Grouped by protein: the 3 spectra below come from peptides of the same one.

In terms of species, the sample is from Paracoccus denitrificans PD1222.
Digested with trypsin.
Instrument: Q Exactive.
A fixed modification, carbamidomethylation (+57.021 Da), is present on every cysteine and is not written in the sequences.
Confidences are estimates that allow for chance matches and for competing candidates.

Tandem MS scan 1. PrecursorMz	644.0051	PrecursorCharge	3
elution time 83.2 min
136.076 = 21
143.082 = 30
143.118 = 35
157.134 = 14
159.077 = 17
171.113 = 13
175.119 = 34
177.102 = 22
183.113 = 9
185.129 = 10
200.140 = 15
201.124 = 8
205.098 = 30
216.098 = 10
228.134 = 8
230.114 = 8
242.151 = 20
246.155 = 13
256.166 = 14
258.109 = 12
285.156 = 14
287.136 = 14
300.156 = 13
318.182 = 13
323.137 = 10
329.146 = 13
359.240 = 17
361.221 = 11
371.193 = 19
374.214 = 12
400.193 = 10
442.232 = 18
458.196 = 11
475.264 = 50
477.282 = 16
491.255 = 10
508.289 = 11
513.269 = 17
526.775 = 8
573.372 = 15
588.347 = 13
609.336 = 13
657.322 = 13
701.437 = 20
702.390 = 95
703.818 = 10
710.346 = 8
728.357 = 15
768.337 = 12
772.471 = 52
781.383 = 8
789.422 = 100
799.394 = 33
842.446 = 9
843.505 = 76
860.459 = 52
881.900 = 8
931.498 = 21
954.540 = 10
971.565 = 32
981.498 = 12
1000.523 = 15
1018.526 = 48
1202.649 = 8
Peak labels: b2 at 143.082 | GL-CO internal at 143.118 | AL-CO internal at 157.134 | AS internal at 159.077 | GL internal at 171.113 | y1 at 175.119 | LS-H2O internal at 183.113 | AL internal at 185.129 | LS internal at 201.124 | SQ internal at 216.098 | GGL internal at 228.134 | TQ internal at 230.114 | y2 at 246.155 | b3 at 256.166 | DAA internal at 258.109 | ASQ internal at 287.136 | ALD internal at 300.156 | b4 at 371.193 | y3 at 374.214 | b5 at 442.232 | y4 at 475.264 | b6 at 513.269 | y5 at 588.347 | y7 at 702.390 | b8-H2O at 710.346 | b8 at 728.357 | b9-H2O at 781.383 | y8 at 789.422 | b9 at 799.394 | y9-H2O at 842.446 | y9 at 860.459 | y10 at 931.498 | b11-H2O at 981.498 | y11-H2O at 1000.523 | y11 at 1018.526 | y13 at 1202.649
Possible identities: {"AALDAASQALSAASGGLTQAR": "99%"}
Another precursor seems to contribute: GFLQAAQTIAIR, 2+, precursor 644.87. Ions: b2 at 205.098 | b3 at 318.182 | y3 at 359.240 | y5 at 573.372 | y7 at 772.471 | y8 at 843.505 | y9 at 971.565

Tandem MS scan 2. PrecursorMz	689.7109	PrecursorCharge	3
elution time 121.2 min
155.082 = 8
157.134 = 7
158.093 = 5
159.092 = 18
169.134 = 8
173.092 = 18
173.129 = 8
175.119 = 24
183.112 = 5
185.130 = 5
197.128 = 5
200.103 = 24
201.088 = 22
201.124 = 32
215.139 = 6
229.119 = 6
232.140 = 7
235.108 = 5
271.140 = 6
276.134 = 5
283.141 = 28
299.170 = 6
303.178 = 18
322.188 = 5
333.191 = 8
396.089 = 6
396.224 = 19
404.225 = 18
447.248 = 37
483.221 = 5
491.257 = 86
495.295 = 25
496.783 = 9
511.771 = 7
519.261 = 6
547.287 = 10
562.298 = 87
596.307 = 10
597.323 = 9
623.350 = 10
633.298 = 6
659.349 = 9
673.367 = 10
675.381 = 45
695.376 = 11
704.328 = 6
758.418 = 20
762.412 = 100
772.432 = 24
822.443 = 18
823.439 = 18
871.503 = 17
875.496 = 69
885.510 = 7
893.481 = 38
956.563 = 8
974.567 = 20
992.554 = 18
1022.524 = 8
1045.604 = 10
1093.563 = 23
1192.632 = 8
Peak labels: PG internal at 155.082 | LA-CO internal at 157.134 | y1-NH3 at 158.093 | a2 at 173.092 | IS-CO internal at 173.129 | y1 at 175.119 | IS-H2O internal at 183.112 | LA internal at 185.130 | AQ internal at 200.103 | b2 at 201.088 | IS internal at 201.124 | y2 at 232.140 | AAQ internal at 271.140 | PGQ internal at 283.141 | GQI internal at 299.170 | y3 at 333.191 | PGQI internal at 396.224 | y4 at 404.225 | b5 at 483.221 | y5 at 491.257 | PGQIV internal at 495.295 | y6 at 562.298 | b6 at 596.307 | y7 at 675.381 | b7 at 695.376 | y8 at 762.412 | b9 at 823.439 | y9 at 875.496 | y19^2 at 885.510 | y10-H2O at 956.563 | y10 at 974.567 | b11 at 1022.524 | y11 at 1045.604 | b12 at 1093.563 | b13 at 1192.632
Possible identities: {"AEPGQIVGAAQAVISLASATGR": "99%"}

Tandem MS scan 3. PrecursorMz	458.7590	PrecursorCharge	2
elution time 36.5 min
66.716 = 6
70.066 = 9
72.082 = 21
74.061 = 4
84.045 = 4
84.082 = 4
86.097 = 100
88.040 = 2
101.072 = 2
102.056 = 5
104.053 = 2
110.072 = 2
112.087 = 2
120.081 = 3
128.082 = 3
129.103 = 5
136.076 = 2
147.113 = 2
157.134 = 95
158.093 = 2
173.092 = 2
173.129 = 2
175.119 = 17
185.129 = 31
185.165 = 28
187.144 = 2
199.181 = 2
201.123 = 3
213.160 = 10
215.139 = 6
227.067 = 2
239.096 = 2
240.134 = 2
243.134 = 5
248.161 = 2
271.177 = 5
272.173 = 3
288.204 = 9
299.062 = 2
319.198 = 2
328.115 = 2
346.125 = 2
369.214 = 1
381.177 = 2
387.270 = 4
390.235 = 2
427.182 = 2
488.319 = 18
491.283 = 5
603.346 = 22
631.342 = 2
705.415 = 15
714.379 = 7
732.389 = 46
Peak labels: immonium V at 72.082 | immonium T at 74.061 | immonium E-H2O at 84.045 | immonium L/I at 86.097 | immonium D at 88.040 | immonium E at 102.056 | immonium R-NH3 at 112.087 | a2 at 157.134 | y1-NH3 at 158.093 | TV-CO internal at 173.129 | y1 at 175.119 | b2 at 185.129 | TV internal at 201.123 | LE-CO internal at 215.139 | LE internal at 243.134 | y2-NH3 at 271.177 | y2 at 288.204 | EDT-H2O internal at 328.115 | EDT internal at 346.125 | y3 at 387.270 | y4 at 488.319 | y5 at 603.346 | y6-H2O at 714.379 | y6 at 732.389
Possible identities: {"ALEDTVIR": "99%"}
Another precursor seems to contribute: LVTLTAATK, 2+, precursor 459.29. Ions: y1 at 147.113 | b2 at 213.160 | y2 at 248.161 | y3 at 319.198 | y4 at 390.235 | y5 at 491.283 | y7 at 705.415

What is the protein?
Efflux transporter, RND family, MFP subunit (Pden_2653, A1B5E6).

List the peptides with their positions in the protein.
AALDAASQALSAASGGLTQAR (164-184), ALEDTVIR (193-200), AEPGQIVGAAQAVISLASATGR (212-233).

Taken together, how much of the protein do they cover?
Coverage 13% (51/391 residues).